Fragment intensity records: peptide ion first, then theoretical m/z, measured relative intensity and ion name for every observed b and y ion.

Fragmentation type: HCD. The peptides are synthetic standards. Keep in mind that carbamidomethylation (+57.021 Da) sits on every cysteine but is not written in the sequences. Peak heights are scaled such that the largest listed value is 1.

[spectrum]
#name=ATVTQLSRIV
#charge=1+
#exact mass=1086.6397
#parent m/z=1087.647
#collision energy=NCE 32
173.092 -> 0.08 b2
272.160 -> 0.09 b3
373.208 -> 0.29 b4
387.271 -> 0.12 y3
474.303 -> 0.13 y4
501.267 -> 0.33 b5
587.388 -> 0.14 y5
614.351 -> 0.29 b6
701.383 -> 0.09 b7
715.446 -> 0.09 y6
816.494 -> 0.07 y7
857.484 -> 1.00 b8
915.562 -> 0.07 y8
970.568 -> 0.28 b9

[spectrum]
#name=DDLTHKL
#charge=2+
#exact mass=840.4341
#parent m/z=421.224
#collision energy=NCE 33
132.102 -> 0.16 y1
231.061 -> 0.67 b2
249.655 -> 0.06 y4^2+
260.197 -> 0.88 y2
306.197 -> 0.26 y5^2+
344.145 -> 0.07 b3
355.677 -> 0.03 b6^2+
363.711 -> 0.23 y6^2+
397.256 -> 0.71 y3
445.193 -> 0.03 b4
498.303 -> 1.00 y4
582.252 -> 0.05 b5
611.388 -> 0.39 y5
710.347 -> 0.08 b6
726.414 -> 0.10 y6

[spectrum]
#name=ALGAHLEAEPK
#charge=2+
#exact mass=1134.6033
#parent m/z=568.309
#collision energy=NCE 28
147.113 -> 0.05 y1
185.128 -> 0.12 b2
242.150 -> 0.18 b3
244.166 -> 1.00 y2
313.187 -> 0.05 b4
412.219 -> 0.24 y7^2+
444.245 -> 0.10 y4
447.738 -> 0.10 y8^2+
450.246 -> 0.13 b5
476.248 -> 0.59 y9^2+
532.790 -> 0.26 y10^2+
563.330 -> 0.11 b6
573.288 -> 0.14 y5
686.372 -> 0.21 y6
692.373 -> 0.13 b7
763.410 -> 0.12 b8
823.431 -> 0.29 y7
892.452 -> 0.74 b9
894.468 -> 0.04 y8
951.489 -> 0.41 y9
989.505 -> 0.01 b10

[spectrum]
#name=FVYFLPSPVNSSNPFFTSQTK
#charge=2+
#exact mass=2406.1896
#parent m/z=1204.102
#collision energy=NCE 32
147.113 -> 0.04 y1
247.144 -> 0.44 b2
248.160 -> 0.07 y2
376.219 -> 0.04 y3
410.207 -> 1.00 b3
463.251 -> 0.16 y4
557.276 -> 0.31 b4
564.299 -> 0.21 y5
670.360 -> 0.09 b5
711.367 -> 0.14 y6
767.413 -> 0.03 b6
777.383 -> 0.19 y14^2+
858.436 -> 0.04 y7
869.426 -> 0.23 y16^2+
925.968 -> 0.04 y17^2+
955.488 -> 0.54 y8
1069.531 -> 0.11 y9
1156.563 -> 0.11 y10
1243.595 -> 0.10 y11
1357.638 -> 0.15 y12
1456.707 -> 0.02 y13
1553.759 -> 0.23 y14
1640.792 -> 0.05 y15
1737.844 -> 0.61 y16
1850.928 -> 0.03 y17

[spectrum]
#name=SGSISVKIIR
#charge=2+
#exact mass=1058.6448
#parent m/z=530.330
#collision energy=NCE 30
145.061 -> 0.07 b2
175.119 -> 0.12 y1
232.093 -> 0.26 b3
288.203 -> 0.08 y2
345.177 -> 0.04 b4
358.245 -> 0.20 y6^2+
401.287 -> 0.14 y3
414.787 -> 0.25 y7^2+
432.209 -> 0.05 b5
458.303 -> 0.30 y8^2+
486.814 -> 0.19 y9^2+
529.382 -> 0.35 y4
531.277 -> 0.01 b6
628.450 -> 0.26 y5
715.482 -> 1.00 y6
772.456 -> 0.05 b8
828.567 -> 0.13 y7
885.540 -> 0.03 b9
915.599 -> 0.07 y8

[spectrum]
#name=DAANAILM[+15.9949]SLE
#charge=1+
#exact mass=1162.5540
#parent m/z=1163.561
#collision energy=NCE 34
148.060 -> 0.03 y1
187.071 -> 0.05 b2
258.108 -> 0.08 b3
372.151 -> 0.17 b4
443.188 -> 1.00 b5
495.212 -> 0.08 y4
556.273 -> 0.36 b6
608.296 -> 0.08 y5
669.357 -> 0.13 b7
721.380 -> 0.02 y6
816.392 -> 0.05 b8
903.424 -> 0.03 b9

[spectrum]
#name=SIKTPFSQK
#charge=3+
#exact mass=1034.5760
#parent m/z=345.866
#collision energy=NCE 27
147.113 -> 0.36 y1
181.605 -> 0.02 y3^2+
201.123 -> 0.14 b2
215.637 -> 0.02 b4^2+
264.163 -> 0.06 b5^2+
275.171 -> 0.09 y2
303.666 -> 0.20 y5^2+
329.218 -> 0.12 b3
354.190 -> 0.02 y6^2+
362.203 -> 1.00 y3
418.237 -> 0.34 y7^2+
430.266 -> 0.48 b4
474.779 -> 0.02 y8^2+
509.272 -> 0.34 y4
527.319 -> 0.18 b5
606.325 -> 0.65 y5
707.372 -> 0.24 y6
835.467 -> 0.02 y7

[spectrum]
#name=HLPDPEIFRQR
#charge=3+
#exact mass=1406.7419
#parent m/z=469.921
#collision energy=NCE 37
175.119 -> 0.14 y1
251.150 -> 0.20 b2
303.178 -> 0.02 y2
360.219 -> 0.08 y5^2+
424.741 -> 0.02 y6^2+
473.267 -> 1.00 y7^2+
530.780 -> 0.02 y8^2+
579.307 -> 0.11 y9^2+
606.347 -> 0.02 y4
635.849 -> 0.02 y10^2+
719.431 -> 0.02 y5
945.526 -> 0.03 y7

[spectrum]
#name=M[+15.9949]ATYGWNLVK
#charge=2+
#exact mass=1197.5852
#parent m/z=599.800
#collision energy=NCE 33
147.113 -> 1.00 y1
219.080 -> 0.79 b2
246.181 -> 0.20 y2
320.127 -> 0.16 b3
359.265 -> 0.11 y3
473.308 -> 0.22 y4
659.388 -> 0.15 y5
716.409 -> 0.66 y6
879.472 -> 0.53 y7
980.520 -> 0.56 y8
1051.557 -> 0.14 y9

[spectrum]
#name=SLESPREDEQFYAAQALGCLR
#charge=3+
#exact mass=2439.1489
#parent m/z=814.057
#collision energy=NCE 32
175.119 -> 0.27 y1
201.123 -> 0.31 b2
288.203 -> 0.09 y2
330.166 -> 0.14 b3
417.198 -> 0.06 b4
448.234 -> 0.14 y3
505.255 -> 1.00 y4
522.236 -> 0.04 b9^2+
586.265 -> 0.26 b10^2+
618.339 -> 0.85 y5
635.324 -> 0.02 y11^2+
659.799 -> 0.28 b11^2+
670.352 -> 0.02 b6
689.376 -> 0.91 y6
699.353 -> 0.02 y12^2+
741.331 -> 0.11 b12^2+
776.849 -> 0.07 b13^2+
812.368 -> 0.04 b14^2+
817.435 -> 0.74 y7
888.472 -> 0.84 y8
911.916 -> 0.07 b16^2+
914.421 -> 0.11 b8
959.509 -> 0.73 y9
1012.486 -> 0.05 y17^2+
1043.464 -> 0.20 b9
1056.002 -> 0.13 y18^2+
1120.524 -> 0.18 y19^2+
1122.572 -> 0.30 y10
1171.523 -> 0.61 b10
1269.641 -> 0.09 y11
1318.591 -> 0.49 b11
1481.654 -> 0.12 b12
1552.691 -> 0.08 b13
1623.729 -> 0.09 b14

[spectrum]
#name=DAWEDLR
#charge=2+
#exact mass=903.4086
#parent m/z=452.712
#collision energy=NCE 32
175.119 -> 0.12 y1
187.071 -> 0.12 b2
288.203 -> 1.00 y2
359.680 -> 0.05 y5^2+
373.151 -> 0.02 b3
403.230 -> 0.25 y3
532.273 -> 0.63 y4
718.352 -> 0.56 y5